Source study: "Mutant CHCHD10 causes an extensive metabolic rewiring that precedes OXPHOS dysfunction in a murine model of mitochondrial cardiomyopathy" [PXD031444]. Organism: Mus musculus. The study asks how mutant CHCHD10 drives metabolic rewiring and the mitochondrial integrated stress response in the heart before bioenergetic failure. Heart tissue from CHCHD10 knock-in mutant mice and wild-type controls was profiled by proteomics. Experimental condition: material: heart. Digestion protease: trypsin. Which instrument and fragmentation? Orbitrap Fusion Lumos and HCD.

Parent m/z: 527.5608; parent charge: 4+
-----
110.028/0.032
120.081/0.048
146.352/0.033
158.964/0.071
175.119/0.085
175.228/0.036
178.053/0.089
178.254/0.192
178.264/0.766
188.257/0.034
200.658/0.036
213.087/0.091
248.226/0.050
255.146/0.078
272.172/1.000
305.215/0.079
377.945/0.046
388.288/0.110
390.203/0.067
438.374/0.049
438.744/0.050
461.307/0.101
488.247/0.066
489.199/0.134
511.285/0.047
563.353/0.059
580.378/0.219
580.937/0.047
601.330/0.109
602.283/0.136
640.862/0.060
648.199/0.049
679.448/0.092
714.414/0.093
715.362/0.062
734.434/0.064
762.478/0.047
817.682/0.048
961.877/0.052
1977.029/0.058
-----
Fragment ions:
120.081  imm(F)
175.119  y1
213.087  internal-PD
255.146  y2-NH3
272.172  y2
305.215  cleaved tag
390.203  internal-FEL
488.247  y4
489.199  internal-PDFE
511.285  b6-NH3^2
563.353  b2-NH3
580.378  b2
601.330  y5
602.283  internal-PDFEL
640.862  b8^2
679.448  b3
714.414  y6
715.362  internal-PDFELL
Putative peptide: FK[TMTpro]VPDFELLLLTDPR
Conf.: almost certain
Theoretical neutral mass: 2106.2050 Da
Precursor error: +4.3 ppm
Bond coverage: 8 of 14
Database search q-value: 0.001
From protein: Myozenin-2 (Myoz2, Q9JJW5)
Position in protein: 204-218
Precursor neutral mass: 2106.214 Da
Order not fixed by the main ion series: F1-K2, P4-L8, T12-D13